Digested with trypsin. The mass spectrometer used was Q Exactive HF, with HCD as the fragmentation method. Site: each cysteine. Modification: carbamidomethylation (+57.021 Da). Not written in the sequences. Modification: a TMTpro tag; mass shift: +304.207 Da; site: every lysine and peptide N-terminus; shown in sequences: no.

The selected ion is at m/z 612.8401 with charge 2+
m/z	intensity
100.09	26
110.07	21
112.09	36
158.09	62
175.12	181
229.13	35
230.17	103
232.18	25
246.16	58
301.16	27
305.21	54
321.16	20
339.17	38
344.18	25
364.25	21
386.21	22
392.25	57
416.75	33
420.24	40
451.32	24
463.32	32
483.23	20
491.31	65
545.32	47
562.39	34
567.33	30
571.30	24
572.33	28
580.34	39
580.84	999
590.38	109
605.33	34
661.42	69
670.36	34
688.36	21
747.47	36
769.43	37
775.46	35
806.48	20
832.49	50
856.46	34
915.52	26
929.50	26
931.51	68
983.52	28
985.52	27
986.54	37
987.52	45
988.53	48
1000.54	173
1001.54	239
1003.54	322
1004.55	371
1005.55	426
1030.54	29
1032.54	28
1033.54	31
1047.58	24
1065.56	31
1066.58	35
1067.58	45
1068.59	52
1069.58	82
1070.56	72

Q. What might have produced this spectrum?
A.
- SVVANGM[Oxidation]AR: near certain, 99%

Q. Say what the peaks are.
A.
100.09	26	?
110.07	21	?
112.09	36	immonium R-NH3
158.09	62	y1-NH3
175.12	181	y1
229.13	35	y2-NH3
230.17	103	?
232.18	25	?
246.16	58	y2
301.16	27	?
305.21	54	whole tag
321.16	20	?
339.17	38	?
344.18	25	?
364.25	21	a1
386.21	22	y4-CH4SO
392.25	57	b1
416.75	33	?
420.24	40	?
451.32	24	?
463.32	32	a2
483.23	20	?
491.31	65	b2
545.32	47	?
562.39	34	a3
567.33	30	?
571.30	24	y6-CH4SO
572.33	28	?
580.34	39	?
580.84	999	precursor-CH4SO 2+
590.38	109	b3
605.33	34	?
661.42	69	b4
670.36	34	y7-CH4SO
688.36	21	?
747.47	36	a5
769.43	37	y8-CH4SO
775.46	35	b5
806.48	20	?
832.49	50	b6
856.46	34	?
915.52	26	b7-CH4SO
929.50	26	?
931.51	68	?
983.52	28	?
985.52	27	?
986.54	37	?
987.52	45	?
988.53	48	?
1000.54	173	?
1001.54	239	?
1003.54	322	?
1004.55	371	?
1005.55	426	?
1030.54	29	?
1032.54	28	b8-H2O
1033.54	31	b8-H2O iso1
1047.58	24	?
1065.56	31	?
1066.58	35	?
1067.58	45	?
1068.59	52	?
1069.58	82	?
1070.56	72	?

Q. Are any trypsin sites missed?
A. Missed sites: 0.

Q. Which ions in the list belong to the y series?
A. y1 and y2.

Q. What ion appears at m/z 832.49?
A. At m/z 832.49: b6, corresponding to the first 6 residues (SVVANG), charge 1+.